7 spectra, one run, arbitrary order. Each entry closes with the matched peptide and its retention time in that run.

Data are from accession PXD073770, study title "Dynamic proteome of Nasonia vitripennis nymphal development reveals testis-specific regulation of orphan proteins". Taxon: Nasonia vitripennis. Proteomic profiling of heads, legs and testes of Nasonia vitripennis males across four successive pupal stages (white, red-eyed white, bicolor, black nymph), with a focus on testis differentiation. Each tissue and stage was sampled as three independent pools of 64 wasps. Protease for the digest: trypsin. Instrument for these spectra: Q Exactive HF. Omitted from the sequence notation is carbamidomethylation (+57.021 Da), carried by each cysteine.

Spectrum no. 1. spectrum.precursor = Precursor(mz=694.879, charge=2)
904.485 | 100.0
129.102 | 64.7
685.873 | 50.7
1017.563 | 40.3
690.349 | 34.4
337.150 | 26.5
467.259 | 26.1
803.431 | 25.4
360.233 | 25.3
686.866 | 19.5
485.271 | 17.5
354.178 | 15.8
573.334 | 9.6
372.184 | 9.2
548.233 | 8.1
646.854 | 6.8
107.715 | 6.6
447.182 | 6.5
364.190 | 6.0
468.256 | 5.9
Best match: ENKITITNDKGR (confidence 99%)
Fragment assignments:
904.485	y8
685.873	precursor-H2O^2+
1017.563	y9
690.349	y6
467.259	b4-H2O
803.431	y7
360.233	y3
485.271	b4
354.178	b3-H2O
573.334	y10^2+
372.184	b3
tR = 13.5 min

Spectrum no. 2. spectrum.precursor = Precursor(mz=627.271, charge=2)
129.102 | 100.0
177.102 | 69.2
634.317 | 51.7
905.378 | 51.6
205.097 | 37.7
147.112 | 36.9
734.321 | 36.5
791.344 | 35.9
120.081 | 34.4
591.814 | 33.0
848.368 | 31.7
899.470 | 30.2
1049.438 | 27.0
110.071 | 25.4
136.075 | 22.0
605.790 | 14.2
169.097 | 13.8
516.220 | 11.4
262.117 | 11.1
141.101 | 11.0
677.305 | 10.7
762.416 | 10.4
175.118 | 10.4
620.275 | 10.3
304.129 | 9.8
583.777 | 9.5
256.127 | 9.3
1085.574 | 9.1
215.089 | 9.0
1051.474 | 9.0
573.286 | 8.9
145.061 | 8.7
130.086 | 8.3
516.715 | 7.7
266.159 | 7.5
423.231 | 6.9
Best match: GFGSGGGGGGGGGGGMK (confidence 99%)
Fragment assignments:
129.102	y1-H2O
177.102	a2
905.378	y13
205.097	b2
147.112	y1
734.321	y10
791.344	y11
120.081	immonium F
848.368	y12
1049.438	y15
516.220	y15-H2O^2+
262.117	b3
677.305	y9
620.275	y8
145.061	GS internal
130.086	y1-NH3
516.715	y15-NH3^2+
Further peaks fit a co-eluting peptide: APSVHKPNFEK, 2+, precursor 627.34. Ions: b2 169.097, b3 256.127, y5 634.317, y6 762.416, y7 899.470, y9 1085.574
tR = 17.4 min

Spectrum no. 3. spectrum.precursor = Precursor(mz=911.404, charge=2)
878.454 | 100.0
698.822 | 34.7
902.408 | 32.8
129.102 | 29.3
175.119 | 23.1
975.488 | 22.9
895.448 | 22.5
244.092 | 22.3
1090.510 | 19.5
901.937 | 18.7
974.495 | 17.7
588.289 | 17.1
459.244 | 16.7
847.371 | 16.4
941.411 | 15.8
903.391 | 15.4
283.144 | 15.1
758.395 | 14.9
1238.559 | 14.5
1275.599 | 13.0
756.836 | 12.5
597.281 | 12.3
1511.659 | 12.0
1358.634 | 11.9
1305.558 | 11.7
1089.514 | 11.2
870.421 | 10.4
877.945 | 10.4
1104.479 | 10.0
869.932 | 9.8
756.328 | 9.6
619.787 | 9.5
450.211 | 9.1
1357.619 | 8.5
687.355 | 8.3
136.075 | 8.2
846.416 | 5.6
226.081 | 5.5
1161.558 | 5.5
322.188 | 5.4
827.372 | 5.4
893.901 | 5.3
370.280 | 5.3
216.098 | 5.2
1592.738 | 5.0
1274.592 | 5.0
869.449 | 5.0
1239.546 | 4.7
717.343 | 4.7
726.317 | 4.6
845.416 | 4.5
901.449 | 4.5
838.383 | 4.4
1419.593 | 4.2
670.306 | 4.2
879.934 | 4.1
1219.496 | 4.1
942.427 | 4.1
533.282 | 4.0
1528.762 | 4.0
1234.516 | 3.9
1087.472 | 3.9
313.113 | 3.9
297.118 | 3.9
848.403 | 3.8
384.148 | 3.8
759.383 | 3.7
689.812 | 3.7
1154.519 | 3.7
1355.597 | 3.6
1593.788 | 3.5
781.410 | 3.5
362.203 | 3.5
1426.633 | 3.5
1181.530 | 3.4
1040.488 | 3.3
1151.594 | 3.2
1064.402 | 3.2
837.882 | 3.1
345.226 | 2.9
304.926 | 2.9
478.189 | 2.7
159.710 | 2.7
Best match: FYDGTGGNDHAVEHFR (confidence 99%)
Fragment assignments:
698.822	y13^2+
902.408	precursor-H2O^2+
175.119	y1
895.448	y7
588.289	y4
459.244	y3
283.144	a2
758.395	y6
1238.559	y11
756.836	y14^2+ M+1
1511.659	y14
756.328	y14^2+
619.787	y11^2+
687.355	y5
136.075	immonium Y
322.188	y2
216.098	GTG internal
838.383	y15^2+ M+1
670.306	y12^2+
1234.516	b12
689.812	y13-H2O^2+
1181.530	y10
1064.402	b10
837.882	y15^2+
Further peaks fit a co-eluting peptide: KVGIM[+15.9949]NADGTVNEEVAR, 2+, precursor 909.95. Ions: y3 345.226, b8 845.416, y10 1089.514, y12 1274.592
tR = 32.0 min

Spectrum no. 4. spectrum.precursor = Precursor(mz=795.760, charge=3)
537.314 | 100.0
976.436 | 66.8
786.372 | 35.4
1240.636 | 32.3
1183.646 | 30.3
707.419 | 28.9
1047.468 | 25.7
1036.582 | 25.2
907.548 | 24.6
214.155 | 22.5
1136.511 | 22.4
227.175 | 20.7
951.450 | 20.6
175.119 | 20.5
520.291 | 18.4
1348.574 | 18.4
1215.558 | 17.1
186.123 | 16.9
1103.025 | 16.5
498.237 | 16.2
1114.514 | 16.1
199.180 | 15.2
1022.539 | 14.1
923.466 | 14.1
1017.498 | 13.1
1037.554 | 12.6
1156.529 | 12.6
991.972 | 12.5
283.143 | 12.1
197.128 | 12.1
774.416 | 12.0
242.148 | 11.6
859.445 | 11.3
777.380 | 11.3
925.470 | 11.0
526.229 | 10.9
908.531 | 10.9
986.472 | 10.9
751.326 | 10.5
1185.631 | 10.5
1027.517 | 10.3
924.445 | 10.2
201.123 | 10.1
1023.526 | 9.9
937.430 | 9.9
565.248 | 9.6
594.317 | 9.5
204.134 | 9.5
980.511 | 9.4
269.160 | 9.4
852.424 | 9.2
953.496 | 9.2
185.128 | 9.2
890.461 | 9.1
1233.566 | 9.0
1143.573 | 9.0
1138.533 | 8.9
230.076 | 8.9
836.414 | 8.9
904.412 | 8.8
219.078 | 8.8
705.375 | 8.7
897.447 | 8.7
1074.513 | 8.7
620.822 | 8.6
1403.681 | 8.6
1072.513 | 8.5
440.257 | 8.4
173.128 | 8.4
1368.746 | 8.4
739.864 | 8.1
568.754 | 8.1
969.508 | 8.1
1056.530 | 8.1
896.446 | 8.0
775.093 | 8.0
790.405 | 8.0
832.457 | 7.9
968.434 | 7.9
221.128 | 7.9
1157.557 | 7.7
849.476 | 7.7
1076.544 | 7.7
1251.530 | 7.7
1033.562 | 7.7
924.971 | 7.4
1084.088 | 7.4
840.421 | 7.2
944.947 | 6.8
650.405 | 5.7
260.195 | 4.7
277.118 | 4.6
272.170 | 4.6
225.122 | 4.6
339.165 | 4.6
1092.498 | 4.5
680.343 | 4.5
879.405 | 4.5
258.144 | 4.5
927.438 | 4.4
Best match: AM[+15.9949]TKDNNLLGKFELSGIPPAPR (confidence 99%)
Fragment assignments:
537.314	y5
1183.646	y11
707.419	y7
1036.582	y10
907.548	y9
175.119	y1
520.291	y5-NH3
1017.498	b9
774.416	precursor-CH4SO^3+
859.445	b16-H2O^2+
925.470	b17^2+ M+1
269.160	y5^2+
953.496	b9-CH4SO
904.412	b8
219.078	b2
1074.513	b10
440.257	y4
1368.746	y13
739.864	b13^2+
969.508	y18^2+
1056.530	b10-H2O
1033.562	y19^2+
924.971	b17^2+
1084.088	y20^2+
840.421	b8-CH4SO
650.405	y6
272.170	y2
258.144	LSG internal
tR = 66.5 min

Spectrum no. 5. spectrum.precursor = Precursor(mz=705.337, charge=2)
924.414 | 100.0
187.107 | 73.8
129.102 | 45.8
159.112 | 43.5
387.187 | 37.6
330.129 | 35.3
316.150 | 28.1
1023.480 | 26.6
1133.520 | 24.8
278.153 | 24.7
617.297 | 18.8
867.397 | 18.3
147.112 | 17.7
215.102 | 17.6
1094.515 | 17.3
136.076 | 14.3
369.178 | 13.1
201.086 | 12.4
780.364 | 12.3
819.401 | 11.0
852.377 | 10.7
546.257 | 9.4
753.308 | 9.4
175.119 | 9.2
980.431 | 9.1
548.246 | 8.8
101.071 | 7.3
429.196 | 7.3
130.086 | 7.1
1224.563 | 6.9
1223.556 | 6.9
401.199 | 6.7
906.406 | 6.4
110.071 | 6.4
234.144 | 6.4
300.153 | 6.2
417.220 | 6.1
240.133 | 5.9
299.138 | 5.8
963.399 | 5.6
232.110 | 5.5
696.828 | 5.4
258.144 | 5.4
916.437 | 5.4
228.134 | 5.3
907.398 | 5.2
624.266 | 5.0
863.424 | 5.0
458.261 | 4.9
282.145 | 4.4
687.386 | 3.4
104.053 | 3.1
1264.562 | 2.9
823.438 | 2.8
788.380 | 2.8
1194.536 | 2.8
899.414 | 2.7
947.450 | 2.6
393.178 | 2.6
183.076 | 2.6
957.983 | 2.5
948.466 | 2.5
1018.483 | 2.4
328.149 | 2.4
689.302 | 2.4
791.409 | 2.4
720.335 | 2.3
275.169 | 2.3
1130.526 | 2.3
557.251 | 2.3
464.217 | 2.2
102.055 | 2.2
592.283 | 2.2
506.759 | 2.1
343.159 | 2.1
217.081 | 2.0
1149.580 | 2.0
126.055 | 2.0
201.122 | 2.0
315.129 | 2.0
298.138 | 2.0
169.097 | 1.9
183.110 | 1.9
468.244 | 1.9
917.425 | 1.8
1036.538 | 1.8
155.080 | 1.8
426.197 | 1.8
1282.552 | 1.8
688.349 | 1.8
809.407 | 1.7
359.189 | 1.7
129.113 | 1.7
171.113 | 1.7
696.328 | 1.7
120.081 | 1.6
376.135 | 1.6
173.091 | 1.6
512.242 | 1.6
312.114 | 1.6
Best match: SVEAVGSYAENQR (confidence 99%)
Fragment assignments:
924.414	y8
187.107	b2
159.112	a2
387.187	b4
316.150	b3
1023.480	y9
617.297	y5
867.397	y7
1094.515	y10
136.076	immonium Y
369.178	b4-H2O
201.086	EA internal
780.364	y6
546.257	y4
175.119	y1
101.071	immonium Q
1224.563	y11 M+1
1223.556	y11
906.406	y8-H2O
300.153	VEA internal
417.220	y3
696.828	precursor-NH3^2+
228.134	AVG internal
907.398	y8-NH3
282.145	VEA-H2O internal
183.076	EA-H2O internal
102.055	immonium E
315.129	AEN internal
298.138	b3-H2O
169.097	b2-H2O
468.244	b5-H2O
359.189	a4
129.113	immonium R
171.113	AV internal
696.328	precursor-H2O^2+
173.091	EA-CO internal
512.242	y9^2+
Further peaks fit a co-eluting peptide: DVDVQVENM[+15.9949]ESK, 2+, precursor 704.81. Ions: y1 147.112, b2 215.102, y2 234.144, b3 330.129, b4 429.196, y5 624.266, y6 753.308, y7 852.377, b8 899.414, y8 980.431
tR = 31.5 min

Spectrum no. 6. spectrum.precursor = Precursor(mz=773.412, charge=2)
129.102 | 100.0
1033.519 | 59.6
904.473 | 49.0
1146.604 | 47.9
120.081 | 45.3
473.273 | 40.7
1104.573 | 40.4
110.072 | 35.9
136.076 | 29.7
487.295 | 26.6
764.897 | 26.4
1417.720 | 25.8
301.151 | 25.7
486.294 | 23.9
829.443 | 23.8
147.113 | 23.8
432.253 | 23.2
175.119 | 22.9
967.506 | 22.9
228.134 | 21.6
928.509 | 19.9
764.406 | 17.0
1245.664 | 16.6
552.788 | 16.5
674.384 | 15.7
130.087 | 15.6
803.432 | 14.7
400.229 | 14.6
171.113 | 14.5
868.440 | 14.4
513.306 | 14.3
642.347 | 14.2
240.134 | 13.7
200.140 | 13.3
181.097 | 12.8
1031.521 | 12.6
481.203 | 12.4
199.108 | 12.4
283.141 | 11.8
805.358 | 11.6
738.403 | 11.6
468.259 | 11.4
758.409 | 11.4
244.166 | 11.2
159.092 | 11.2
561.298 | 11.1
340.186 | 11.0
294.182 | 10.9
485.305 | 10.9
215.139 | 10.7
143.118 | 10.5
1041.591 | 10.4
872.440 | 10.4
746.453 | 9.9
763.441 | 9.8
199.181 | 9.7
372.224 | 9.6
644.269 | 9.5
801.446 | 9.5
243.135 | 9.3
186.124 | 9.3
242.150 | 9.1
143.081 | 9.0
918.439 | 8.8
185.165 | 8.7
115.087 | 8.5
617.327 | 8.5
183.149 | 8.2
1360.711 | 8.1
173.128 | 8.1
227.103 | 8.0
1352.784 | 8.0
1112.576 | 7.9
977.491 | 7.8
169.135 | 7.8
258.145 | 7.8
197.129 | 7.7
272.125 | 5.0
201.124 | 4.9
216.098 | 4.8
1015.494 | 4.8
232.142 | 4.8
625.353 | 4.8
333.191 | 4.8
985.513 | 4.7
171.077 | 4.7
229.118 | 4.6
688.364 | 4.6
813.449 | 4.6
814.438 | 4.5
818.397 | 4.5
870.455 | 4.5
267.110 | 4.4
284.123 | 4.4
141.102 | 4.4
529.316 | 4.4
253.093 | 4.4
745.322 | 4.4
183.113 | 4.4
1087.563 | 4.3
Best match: KGDVLETEIESLGR (confidence 99%)
Fragment assignments:
1033.519	y9
904.473	y8
1146.604	y10
764.897	precursor-NH3^2+
1417.720	y13
301.151	b3
432.253	y4
175.119	y1
967.506	b9-H2O
764.406	precursor-H2O^2+
1245.664	y11
674.384	y6
803.432	y7
513.306	b5
642.347	b6
240.134	SLG-H2O internal
283.141	b3-H2O
561.298	y5
872.440	b8
186.124	b2
1360.711	y12
258.145	SLG internal
272.125	GDV internal
1015.494	y9-H2O
232.142	y2
985.513	b9
284.123	b3-NH3
tR = 65.4 min

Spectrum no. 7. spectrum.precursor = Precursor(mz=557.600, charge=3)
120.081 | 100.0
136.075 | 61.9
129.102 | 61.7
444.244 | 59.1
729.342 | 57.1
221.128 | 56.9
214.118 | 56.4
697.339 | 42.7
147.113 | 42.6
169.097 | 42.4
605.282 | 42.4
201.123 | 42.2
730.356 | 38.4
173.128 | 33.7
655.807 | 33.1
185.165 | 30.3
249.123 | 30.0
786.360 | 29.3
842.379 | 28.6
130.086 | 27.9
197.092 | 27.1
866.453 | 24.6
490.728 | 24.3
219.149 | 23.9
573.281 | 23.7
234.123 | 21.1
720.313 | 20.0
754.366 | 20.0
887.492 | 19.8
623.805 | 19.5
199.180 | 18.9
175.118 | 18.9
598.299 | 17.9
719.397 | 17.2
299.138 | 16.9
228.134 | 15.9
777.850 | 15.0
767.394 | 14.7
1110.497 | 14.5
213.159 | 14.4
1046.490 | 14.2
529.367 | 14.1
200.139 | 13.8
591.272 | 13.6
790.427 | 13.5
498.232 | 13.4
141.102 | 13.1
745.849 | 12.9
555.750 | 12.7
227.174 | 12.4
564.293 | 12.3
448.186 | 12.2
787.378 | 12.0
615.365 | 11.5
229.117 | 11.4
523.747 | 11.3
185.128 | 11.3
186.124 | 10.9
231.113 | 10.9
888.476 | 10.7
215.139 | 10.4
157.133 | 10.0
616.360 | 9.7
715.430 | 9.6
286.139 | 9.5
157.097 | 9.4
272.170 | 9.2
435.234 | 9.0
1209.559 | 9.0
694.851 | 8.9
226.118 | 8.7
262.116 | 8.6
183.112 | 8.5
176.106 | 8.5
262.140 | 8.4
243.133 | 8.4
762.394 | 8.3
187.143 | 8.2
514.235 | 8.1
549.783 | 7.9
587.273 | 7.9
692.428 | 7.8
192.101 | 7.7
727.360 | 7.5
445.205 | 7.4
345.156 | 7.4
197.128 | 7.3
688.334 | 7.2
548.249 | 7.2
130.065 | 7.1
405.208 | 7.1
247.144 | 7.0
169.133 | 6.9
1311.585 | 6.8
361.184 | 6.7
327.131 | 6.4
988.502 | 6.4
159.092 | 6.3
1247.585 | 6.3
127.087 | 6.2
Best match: VNFTVDEIRGMM[+15.9949]DK (confidence 90%) or VNFTVDEIRGM[+15.9949]MDK (confidence 5%)
Fragment assignments, assuming the first:
120.081	immonium F
129.102	y1-H2O
729.342	y12^2+
214.118	b2
697.339	y12-CH4SO^2+
147.113	y1
605.282	y10^2+
655.807	y11^2+
786.360	y13^2+
130.086	y1-NH3
197.092	b2-NH3
573.281	y10-CH4SO^2+
754.366	y13-CH4SO^2+
623.805	y11-CH4SO^2+
777.850	y13-NH3^2+
1110.497	y9
1046.490	y9-CH4SO
498.232	y8^2+
555.750	y9^2+
523.747	y9-CH4SO^2+
186.124	a2
1209.559	y10
262.140	y2
445.205	b4-NH3
361.184	b3
tR = 55.9 min